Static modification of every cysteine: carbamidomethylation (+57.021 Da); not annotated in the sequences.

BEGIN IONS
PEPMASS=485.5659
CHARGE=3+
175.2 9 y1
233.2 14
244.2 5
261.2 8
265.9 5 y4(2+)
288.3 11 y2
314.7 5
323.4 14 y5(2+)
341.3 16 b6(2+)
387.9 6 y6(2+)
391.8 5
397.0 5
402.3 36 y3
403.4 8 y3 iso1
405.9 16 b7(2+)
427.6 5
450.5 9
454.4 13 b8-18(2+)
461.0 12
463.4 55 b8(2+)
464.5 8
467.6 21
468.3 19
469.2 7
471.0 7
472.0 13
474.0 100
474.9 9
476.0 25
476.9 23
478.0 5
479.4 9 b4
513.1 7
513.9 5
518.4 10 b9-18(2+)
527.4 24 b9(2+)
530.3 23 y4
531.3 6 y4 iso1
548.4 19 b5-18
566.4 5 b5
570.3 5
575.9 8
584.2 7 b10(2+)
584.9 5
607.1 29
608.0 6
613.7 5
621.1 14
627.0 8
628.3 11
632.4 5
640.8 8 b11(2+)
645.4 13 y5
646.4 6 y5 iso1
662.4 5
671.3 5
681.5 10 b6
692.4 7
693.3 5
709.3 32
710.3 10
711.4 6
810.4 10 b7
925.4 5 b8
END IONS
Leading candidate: VEHISDEDQNIR
How sure: near certain
PTMs: none
Formula: C59H95N19O24
Precursor mass error: -2.7 ppm

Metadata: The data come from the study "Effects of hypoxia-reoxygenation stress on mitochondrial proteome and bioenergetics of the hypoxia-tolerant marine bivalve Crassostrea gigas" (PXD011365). The specimen is from Magallana gigas. enzyme=trypsin. The fragment scans are low resolution (about ±0.5 m/z).